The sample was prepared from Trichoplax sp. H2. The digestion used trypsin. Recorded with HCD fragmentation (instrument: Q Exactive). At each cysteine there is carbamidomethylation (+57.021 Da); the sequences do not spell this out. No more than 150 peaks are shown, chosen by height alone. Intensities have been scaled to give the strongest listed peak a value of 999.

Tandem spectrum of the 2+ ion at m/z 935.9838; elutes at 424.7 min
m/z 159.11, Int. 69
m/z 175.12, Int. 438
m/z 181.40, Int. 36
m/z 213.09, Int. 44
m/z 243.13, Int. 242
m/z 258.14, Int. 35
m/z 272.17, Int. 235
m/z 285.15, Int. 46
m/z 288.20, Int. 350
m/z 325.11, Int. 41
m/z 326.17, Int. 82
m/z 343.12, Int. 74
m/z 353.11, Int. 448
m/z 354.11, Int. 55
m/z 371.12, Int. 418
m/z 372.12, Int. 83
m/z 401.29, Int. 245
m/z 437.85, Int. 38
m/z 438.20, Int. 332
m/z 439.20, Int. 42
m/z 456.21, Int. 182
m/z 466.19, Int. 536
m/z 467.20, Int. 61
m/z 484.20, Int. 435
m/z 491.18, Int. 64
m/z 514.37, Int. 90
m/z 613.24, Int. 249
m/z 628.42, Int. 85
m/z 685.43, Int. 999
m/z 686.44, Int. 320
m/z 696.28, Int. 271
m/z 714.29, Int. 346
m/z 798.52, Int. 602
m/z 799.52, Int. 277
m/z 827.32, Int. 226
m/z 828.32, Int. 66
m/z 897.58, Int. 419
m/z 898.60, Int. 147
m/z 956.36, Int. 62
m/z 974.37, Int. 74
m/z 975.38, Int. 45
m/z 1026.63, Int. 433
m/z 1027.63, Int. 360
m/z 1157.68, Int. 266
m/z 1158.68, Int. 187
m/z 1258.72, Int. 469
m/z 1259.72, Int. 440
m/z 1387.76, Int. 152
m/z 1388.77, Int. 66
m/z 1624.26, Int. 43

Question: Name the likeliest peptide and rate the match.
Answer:
#1 [Gln->pyro-Glu]-QDGSLETMEVLGNLILR [99%]

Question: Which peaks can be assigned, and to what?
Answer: 175.12 (y1), 243.13 (LE internal), 258.14 (GSL internal), 285.15 (LGN internal), 288.20 (y2), 343.12 (a4), 353.11 (b4-H2O), 354.11 (b4-H2O isotope), 371.12 (b4), 372.12 (b4 isotope), 401.29 (y3), 456.21 (a5), 466.19 (b5-H2O), 467.20 (b5-H2O isotope), 484.20 (b5), 491.18 (ETME internal), 514.37 (y4), 613.24 (b6), 628.42 (y5), 685.43 (y6), 686.44 (y6 isotope), 696.28 (b7-H2O), 714.29 (b7), 798.52 (y7), 799.52 (y7 isotope), 827.32 (b8-H2O), 828.32 (b8-H2O isotope), 897.58 (y8), 956.36 (b9-H2O), 974.37 (b9), 975.38 (b9 isotope), 1026.63 (y9), 1027.63 (y9 isotope), 1258.72 (y11), 1259.72 (y11 isotope), 1387.76 (y12), 1388.77 (y12 isotope)

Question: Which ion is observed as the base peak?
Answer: You are looking at y6 at m/z 685.43, which corresponds to the last 6 residues (GNLILR), charge 1+.

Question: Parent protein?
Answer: Coatomer subunit delta (TRIADDRAFT_61957, B3SCF9, Trichoplax adhaerens), residues 327 to 343.